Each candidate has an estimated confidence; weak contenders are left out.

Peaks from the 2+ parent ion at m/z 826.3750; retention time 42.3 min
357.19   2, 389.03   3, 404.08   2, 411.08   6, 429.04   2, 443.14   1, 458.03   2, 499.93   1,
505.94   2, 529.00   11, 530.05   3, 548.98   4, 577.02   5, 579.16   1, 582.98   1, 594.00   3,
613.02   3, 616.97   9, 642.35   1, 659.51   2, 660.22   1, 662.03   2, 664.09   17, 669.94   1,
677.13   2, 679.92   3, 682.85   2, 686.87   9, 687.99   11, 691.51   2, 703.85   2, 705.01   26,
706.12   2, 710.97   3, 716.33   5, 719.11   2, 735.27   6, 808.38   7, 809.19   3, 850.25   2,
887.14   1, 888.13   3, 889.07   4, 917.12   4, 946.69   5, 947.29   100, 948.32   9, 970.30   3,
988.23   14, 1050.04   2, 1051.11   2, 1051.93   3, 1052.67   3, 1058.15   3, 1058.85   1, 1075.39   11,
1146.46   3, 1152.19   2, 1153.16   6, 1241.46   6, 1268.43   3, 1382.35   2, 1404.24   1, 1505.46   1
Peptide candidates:
* GYGC[+125.0477]AQPDAPGVYTK, probability 0.99
PTMs: N-ethylmaleimide on C4 | Mass error: +0.4 ppm | Bond coverage: 9 of 14 | Source protein: Anionic trypsin-2 (Prss2, P07146) | Location: 217-231 | Precursor neutral mass: 1650.735 Da | Order not shown by the fragments: G1-Y2, G3-C4, P10-V12, Y13-T14
Ion assignments:
357.19   2 = ?, 389.03   3 = ?, 404.08   2 = ?, 411.08   6 = y_3+, 429.04   2 = ?, 443.14   1 = ?, 458.03   2 = ?, 499.93   1 = ?,
505.94   2 = b_4+, 529.00   11 = y_10-H2O++, 530.05   3 = ?, 548.98   4 = a_5+, 577.02   5 = b_5+, 579.16   1 = ?, 582.98   1 = ?, 594.00   3 = ?,
613.02   3 = ?, 616.97   9 = ?, 642.35   1 = ?, 659.51   2 = ?, 660.22   1 = ?, 662.03   2 = ?, 664.09   17 = y_6+, 669.94   1 = ?,
677.13   2 = a_6+, 679.92   3 = ?, 682.85   2 = ?, 686.87   9 = ?, 687.99   11 = b_6-NH3+ or y_12++, 691.51   2 = ?, 703.85   2 = ?, 705.01   26 = b_6+,
706.12   2 = b_6+ 13C, 710.97   3 = ?, 716.33   5 = y_13++, 719.11   2 = ?, 735.27   6 = y_7+, 808.38   7 = ?, 809.19   3 = ?, 850.25   2 = y_8+,
887.14   1 = ?, 888.13   3 = ?, 889.07   4 = ?, 917.12   4 = b_8+, 946.69   5 = ?, 947.29   100 = y_9+, 948.32   9 = y_9+ 13C, 970.30   3 = b_9-H2O+,
988.23   14 = b_9+, 1050.04   2 = ?, 1051.11   2 = ?, 1051.93   3 = ?, 1052.67   3 = ?, 1058.15   3 = ?, 1058.85   1 = ?, 1075.39   11 = y_10+,
1146.46   3 = y_11+, 1152.19   2 = ?, 1153.16   6 = ?, 1241.46   6 = b_12+, 1268.43   3 = ?, 1382.35   2 = ?, 1404.24   1 = ?, 1505.46   1 = b_14+

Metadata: Digestion of the proteins employed trypsin. Instrument = Orbitrap Fusion Lumos; fragmentation = CID. Low-resolution MS/MS; allow 0.5 m/z on fragment masses.